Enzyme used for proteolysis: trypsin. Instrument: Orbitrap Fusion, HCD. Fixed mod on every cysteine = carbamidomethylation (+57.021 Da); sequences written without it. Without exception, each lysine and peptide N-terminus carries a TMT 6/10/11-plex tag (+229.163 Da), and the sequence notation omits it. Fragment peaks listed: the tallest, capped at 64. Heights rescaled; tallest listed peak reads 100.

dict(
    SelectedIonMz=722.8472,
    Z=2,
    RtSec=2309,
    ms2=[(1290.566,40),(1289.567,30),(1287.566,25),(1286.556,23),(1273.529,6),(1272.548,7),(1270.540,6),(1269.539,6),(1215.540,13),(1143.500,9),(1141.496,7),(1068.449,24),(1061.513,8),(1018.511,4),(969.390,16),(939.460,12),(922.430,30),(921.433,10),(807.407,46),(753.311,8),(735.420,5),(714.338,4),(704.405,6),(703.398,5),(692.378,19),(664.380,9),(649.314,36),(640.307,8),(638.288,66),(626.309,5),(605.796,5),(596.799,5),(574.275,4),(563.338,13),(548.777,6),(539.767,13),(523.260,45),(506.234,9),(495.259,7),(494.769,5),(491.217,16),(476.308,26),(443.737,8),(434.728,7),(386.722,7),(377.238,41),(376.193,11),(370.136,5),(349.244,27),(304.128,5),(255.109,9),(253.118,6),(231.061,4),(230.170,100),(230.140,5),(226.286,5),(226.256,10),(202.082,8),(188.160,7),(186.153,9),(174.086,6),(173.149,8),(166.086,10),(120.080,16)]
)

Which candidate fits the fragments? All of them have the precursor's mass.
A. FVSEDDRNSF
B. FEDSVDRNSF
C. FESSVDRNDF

A, FVSEDDRNSF. b and y ions with a match: 16 for A, 11 for B and 4 for C.

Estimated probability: 0.99
Peak identities: {"imm F": 120.080, "y1": 166.086, "internal NS-CO": 174.086, "internal NS": 202.082, "cleaved tag": 230.170, "internal DD": 231.061, "y2": 253.118, "a1": 349.244, "b1": 377.238, "b2": 476.308, "y4-NH3": 506.234, "y4": 523.260, "b7++": 539.767, "b3": 563.338, "b8++": 596.799, "y5": 638.288, "b9++": 640.307, "b4": 692.378, "prec-NH3++": 714.338, "y6": 753.311, "b5": 807.407, "b6": 922.430, "y8": 969.390, "b7-NH3": 1061.513, "y9": 1068.449}